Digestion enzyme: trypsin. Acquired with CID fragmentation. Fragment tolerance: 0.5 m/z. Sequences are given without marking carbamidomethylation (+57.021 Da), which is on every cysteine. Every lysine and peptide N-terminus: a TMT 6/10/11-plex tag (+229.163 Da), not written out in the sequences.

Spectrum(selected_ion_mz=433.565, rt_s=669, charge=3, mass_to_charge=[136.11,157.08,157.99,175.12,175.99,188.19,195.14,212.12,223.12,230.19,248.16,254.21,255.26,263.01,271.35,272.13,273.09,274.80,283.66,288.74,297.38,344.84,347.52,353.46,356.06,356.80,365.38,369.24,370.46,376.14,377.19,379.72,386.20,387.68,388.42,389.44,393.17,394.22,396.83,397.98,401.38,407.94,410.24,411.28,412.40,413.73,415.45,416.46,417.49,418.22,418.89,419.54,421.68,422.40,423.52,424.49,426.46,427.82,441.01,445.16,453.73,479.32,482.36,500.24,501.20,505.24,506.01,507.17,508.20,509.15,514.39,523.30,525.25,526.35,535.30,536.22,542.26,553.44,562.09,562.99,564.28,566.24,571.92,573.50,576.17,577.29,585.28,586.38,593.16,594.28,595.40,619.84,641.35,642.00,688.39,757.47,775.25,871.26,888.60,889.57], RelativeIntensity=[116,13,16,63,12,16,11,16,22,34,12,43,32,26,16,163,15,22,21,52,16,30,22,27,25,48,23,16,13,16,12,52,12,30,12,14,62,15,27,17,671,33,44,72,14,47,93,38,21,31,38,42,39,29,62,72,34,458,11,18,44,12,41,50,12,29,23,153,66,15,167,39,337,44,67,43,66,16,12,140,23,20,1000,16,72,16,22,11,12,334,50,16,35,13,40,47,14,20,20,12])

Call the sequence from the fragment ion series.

Precursor m/z 433.565, charge 3+, neutral mass 1297.673 Da.

The y ladder begins at 19.018 (water plus a proton) and is read from the C-terminus:
y1 175.12: +156.10 = R
y2 272.13: +97.01 = P
y4 542.26: +270.13 = tentatively N + R, order unknown
MH+ minus the last y ion: 756.42 = residues left unassigned

The b series is read from the N-terminus and starts from a proton (1.007):
b1 393.17: +392.16 = Y with the terminal +229.16
b2 507.17: +114.00 = N
b3 594.28: +87.11 = S

Between the cleavages of b 594.28 and y 542.26, by the precursor mass: 163.15 = Y

Sequence with mass gaps: YNSY<gap 270.13>PR.

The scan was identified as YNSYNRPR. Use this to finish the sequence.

270.13 = NR (calculated 270.144)
The whole peptide comes to 1297.673 Da, against 1297.673 measured.

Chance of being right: 0.99
Fragment assignments: y1 (175.12) | y2 (272.13) | y4 (542.26) | y7++ (453.73) | b1 (393.17) | b2 (507.17) | b3 (594.28) | b6++ (514.39) | b7++ (562.99) | y3-H2O (410.24) | y4-NH3 (525.25) | a3 (566.24) | precursor-H2O+++ (427.82) | Y immonium (136.11) | b1 isotope (394.22) | b2 isotope (508.20) | y4-NH3 isotope (526.35) | b3 isotope (595.40)